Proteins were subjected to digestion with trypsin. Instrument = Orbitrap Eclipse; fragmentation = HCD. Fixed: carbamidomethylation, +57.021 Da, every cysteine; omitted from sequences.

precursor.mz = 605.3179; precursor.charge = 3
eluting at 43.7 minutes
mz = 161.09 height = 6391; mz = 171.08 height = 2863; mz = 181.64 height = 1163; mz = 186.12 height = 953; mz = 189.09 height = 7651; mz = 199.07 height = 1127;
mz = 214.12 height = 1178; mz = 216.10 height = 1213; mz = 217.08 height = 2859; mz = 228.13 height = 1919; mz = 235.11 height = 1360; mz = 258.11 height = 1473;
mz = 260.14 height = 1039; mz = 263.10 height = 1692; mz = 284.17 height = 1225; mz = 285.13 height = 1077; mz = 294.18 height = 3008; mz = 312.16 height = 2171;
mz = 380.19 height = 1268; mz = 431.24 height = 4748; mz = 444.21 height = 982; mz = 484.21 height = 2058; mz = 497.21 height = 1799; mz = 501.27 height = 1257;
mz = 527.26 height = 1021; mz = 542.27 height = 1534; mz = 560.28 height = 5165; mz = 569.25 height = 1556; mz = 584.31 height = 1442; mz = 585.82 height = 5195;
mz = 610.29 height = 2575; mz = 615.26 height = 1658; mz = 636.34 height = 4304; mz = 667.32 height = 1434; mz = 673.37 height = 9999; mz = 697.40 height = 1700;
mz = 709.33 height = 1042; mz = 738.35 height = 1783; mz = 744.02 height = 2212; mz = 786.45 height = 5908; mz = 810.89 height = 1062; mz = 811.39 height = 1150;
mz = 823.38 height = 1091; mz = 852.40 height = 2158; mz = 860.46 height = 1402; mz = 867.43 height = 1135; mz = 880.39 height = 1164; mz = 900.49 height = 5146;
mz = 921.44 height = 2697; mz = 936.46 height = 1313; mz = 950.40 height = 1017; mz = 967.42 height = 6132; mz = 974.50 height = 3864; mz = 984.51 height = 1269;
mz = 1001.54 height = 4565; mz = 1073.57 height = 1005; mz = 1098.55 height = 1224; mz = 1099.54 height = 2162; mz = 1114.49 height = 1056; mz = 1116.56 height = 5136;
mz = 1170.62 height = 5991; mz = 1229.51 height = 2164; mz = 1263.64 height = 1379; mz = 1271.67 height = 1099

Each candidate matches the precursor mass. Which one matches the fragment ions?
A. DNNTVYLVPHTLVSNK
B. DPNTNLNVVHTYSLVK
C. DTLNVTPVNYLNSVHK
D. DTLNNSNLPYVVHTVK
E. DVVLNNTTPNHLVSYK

Candidate C, DTLNVTPVNYLNSVHK. Ion types: b and y; matched: 0 for A, 0 for B, 12 for C, 2 for D and 1 for E.

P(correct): 99%
Ions assigned: y2 284.17 | y5 584.31 | y6 697.40 | y7 860.46 | y8 974.50 | y9 1073.57 | y10 1170.62 | y10 2+ 585.82 | y11 1271.67 | y11 2+ 636.34 | b2 217.08 | b4 444.21 | b2-H2O 199.07 | b3-H2O 312.16 | b10-H2O 1099.54 | a2 189.09